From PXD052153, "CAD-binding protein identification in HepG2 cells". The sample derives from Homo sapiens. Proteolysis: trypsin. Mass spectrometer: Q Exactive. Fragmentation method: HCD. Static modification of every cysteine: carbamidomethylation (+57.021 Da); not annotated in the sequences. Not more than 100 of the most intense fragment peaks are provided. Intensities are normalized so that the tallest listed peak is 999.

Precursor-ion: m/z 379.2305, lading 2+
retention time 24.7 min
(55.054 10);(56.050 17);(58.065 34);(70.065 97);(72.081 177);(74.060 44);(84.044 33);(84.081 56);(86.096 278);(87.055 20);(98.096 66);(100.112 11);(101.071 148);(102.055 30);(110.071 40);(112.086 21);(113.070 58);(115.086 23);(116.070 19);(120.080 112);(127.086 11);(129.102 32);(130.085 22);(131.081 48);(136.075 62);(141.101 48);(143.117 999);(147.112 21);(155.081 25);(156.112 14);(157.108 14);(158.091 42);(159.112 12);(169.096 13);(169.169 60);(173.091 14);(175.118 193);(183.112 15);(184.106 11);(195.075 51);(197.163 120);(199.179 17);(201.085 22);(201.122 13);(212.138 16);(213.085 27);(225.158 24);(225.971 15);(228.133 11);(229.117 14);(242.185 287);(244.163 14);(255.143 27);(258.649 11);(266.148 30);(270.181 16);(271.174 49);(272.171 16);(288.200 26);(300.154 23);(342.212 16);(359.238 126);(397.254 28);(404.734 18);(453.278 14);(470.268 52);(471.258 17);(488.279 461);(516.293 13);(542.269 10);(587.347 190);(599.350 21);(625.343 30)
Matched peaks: y1 +R 175.118; y2 +L 288.200; y3 +A 359.238; b3 +EGI 300.154; y1-H2O 157.108; y1-NH3 158.091; y2-NH3 271.174; y3-NH3 342.212; a1 102.055; int(GIV) 270.181; Imm-V 72.081; Imm-E-H2O 84.044; Imm-L/I 86.096; Imm-R-NH3 112.086
Leading candidate: EGIVALR
Confidence: 30%
Precursor neutral mass: 756.446 Da